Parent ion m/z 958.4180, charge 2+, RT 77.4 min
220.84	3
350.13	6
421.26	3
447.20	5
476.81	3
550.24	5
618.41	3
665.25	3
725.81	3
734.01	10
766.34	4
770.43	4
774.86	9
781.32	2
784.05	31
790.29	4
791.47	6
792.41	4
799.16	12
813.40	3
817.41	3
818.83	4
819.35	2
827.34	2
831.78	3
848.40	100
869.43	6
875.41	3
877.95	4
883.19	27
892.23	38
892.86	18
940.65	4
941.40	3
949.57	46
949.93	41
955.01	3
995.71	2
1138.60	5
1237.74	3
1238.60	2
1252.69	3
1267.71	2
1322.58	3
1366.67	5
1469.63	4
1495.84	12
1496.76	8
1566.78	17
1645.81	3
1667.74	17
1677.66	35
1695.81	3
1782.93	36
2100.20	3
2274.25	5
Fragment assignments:
350.13 → y3
421.26 → y4
550.24 → y5
1322.58 → y12
1469.63 → y13
447.20 → b4
665.25 → b6
1237.74 → b11
1366.67 → b12
1495.84 → b13
1566.78 → b14
784.05 → b14(2+)
1695.81 → b15
1782.93 → b16
892.23 → b16(2+)
790.29 → y7-NH3
774.86 → b14-H2O(2+)
1677.66 → b15-H2O
883.19 → b16-H2O(2+)
1667.74 → a15
848.40 → b8-H2O or b15(2+)
949.57 → precursor-H2O(2+)
1238.60 → b11 13C
1496.76 → b13 13C
Interpretation: VEAFFANSENKEEAESD
Match confidence: 99%
Other possibilities: none close
Mods: none | Formula: C81H118N20O34 | Intensity explained: 70% | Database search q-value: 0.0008 | Organism: Desulfonema magnum | Measured neutral mass: 1914.821 Da

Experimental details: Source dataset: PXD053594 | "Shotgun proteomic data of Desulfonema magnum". The sample material stems from Desulfonema magnum str. Montpellier. Cell pellets lysed in urea/thiourea buffer, reduced, alkylated, in-solution trypsin digest (1 µg); nanoLC trap-column with 25 cm C18 column, 240 min gradient; captive spray ESI, amaZon speed ETD ion trap, positive mode, top-20 MS/MS. Sample details: material: cells; medium: benzoate; extract: whole-cell lysate, in-solution tryptic digest (shotgun). Digestion protease: trypsin. Instrument used: Bruker Daltonics amaZon series. Expect fragment mass errors of up to 0.5 m/z.